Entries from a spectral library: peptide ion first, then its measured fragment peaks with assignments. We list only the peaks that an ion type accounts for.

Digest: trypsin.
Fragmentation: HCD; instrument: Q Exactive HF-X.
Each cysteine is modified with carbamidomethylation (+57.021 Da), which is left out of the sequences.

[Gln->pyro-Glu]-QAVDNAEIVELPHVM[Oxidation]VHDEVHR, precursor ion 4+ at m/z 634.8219
102.057; I=92 [E immonium]
155.083; I=118 [a2]
175.121; I=165 [y1]
185.168; I=160 [int. IV-28]
186.090; I=128 [int. NA]
201.090; I=176 [int. AE]
201.126; I=146 [int. VE-28]
213.163; I=127 [int. IV]
215.106; I=129 [int. VD]
215.142; I=229 [int. EI-28]
229.121; I=219 [int. VE]
230.080; I=221 [int. DN]
235.120; I=165 [int. PH]
243.138; I=102 [int. EI]
254.153; I=268 [a3]
282.149; I=187 [b3]
301.119; I=115 [int. DNA]
315.135; I=94 [int. NAE]
329.150; I=119 [int. VDN]
342.208; I=172 [int. EIV]
397.178; I=127 [b4]
430.163; I=101 [int. DNAE]
457.897; I=206 [y11^3]
495.594; I=113 [y12^3]
511.219; I=106 [b5]
538.609; I=96 [y13^3]
569.284; I=120 [y9^2]
571.631; I=201 [y14^3]
582.259; I=266 [b6]
609.326; I=113 [y15^3]
637.814; I=160 [y10^2]
654.342; I=248 [y11-64^2]
686.342; I=999 [y11^2]
742.885; I=310 [y12^2]
798.403; I=165 [y13-18^2]
807.407; I=461 [y13^2]
824.942; I=169 [y14-64^2]
856.943; I=599 [y14^2]
913.486; I=228 [y15^2]
978.007; I=107 [y16^2]
How sure: 99%

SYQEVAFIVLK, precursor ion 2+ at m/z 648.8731
101.073; I=286 [Q immonium]
120.083; I=433 [F immonium]
129.104; I=138 [y1-18]
130.088; I=74 [y1-17]
136.077; I=176 [Y immonium]
147.115; I=241 [y1]
223.111; I=999 [a2]
251.105; I=179 [b2]
260.200; I=124 [y2]
359.268; I=148 [y3]
431.274; I=83 [int. VAFI]
472.354; I=102 [y4]
508.209; I=95 [b4]
514.817; I=233 [y9-18^2]
619.426; I=130 [y5]
690.463; I=262 [y6]
789.534; I=224 [y7]
918.578; I=239 [y8]
1029.607; I=86 [y9-17]
1046.638; I=179 [y9]
How sure: 99%

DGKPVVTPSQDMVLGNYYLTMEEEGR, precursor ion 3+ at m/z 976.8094
104.055; I=162 [M immonium]
136.078; I=234 [Y immonium]
169.136; I=117 [int. PV-28]
186.126; I=120 [int. GK]
197.131; I=198 [int. PV]
232.144; I=318 [y2]
283.144; I=220 [b3-18]
285.159; I=138 [int. LGN]
296.201; I=217 [int. PVV]
301.155; I=157 [b3]
313.155; I=88 [int. PSQ]
335.139; I=125 [int. GNY]
397.250; I=132 [int. PVVT]
428.184; I=382 [int. PSQD]
490.231; I=324 [y4]
497.278; I=146 [b5]
559.224; I=111 [int. PSQDM]
562.790; I=231 [b11^2]
596.348; I=551 [b6]
619.276; I=396 [y5]
628.310; I=175 [b12^2]
658.293; I=185 [int. PSQDMV]
677.847; I=125 [b13^2]
679.384; I=125 [b7-18]
697.397; I=496 [b7]
750.317; I=474 [y6]
851.367; I=999 [y7]
901.454; I=153 [b17^2]
964.453; I=802 [y8]
1124.574; I=246 [b11]
1127.519; I=867 [y9]
1255.615; I=215 [b12]
1290.587; I=236 [y10]
1354.687; I=227 [b13]
1404.632; I=172 [y11]
1444.625; I=102 [y12-17]
1461.652; I=573 [y12]
1467.779; I=70 [b14]
1574.737; I=256 [y13]
How sure: 99%